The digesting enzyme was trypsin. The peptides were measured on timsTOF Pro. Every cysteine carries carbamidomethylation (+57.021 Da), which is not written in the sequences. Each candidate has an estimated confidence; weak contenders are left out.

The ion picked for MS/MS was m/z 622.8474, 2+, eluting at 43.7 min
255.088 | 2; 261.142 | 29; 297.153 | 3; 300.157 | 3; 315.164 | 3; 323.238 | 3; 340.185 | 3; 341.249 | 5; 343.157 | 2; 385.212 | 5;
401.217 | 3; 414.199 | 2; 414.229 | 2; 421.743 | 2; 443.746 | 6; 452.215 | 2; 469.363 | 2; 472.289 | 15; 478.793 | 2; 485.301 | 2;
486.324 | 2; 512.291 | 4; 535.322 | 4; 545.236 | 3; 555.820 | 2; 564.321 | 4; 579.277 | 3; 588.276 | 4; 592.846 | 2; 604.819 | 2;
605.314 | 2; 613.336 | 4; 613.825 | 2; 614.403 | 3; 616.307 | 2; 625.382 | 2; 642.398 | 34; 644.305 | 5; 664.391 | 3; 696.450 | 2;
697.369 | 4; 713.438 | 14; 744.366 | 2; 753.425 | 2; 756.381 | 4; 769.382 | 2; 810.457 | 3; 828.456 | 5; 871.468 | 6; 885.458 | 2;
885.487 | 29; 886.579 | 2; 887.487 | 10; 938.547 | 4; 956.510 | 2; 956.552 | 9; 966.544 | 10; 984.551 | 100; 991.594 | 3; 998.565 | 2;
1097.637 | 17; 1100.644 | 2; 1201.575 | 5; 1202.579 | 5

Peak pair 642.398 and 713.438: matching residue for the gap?
A gap of 71.040 fits alanine (A), residue mass 71.037.

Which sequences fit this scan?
{"KLVMGIADGVLE": "very strong, 99%"}

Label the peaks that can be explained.
261.142 y2, 341.249 b3, 472.289 b4, 642.398 b6, 713.438 b7, 828.456 b8, 885.487 b9, 984.551 b10, 1097.637 b11, 323.238 b3-H2O, 512.291 b5-NH3, 625.382 b6-NH3, 810.457 b8-H2O, 966.544 b10-H2O, 614.403 a6, 956.552 a10, 343.157 ADGV internal, 401.217 LVMG internal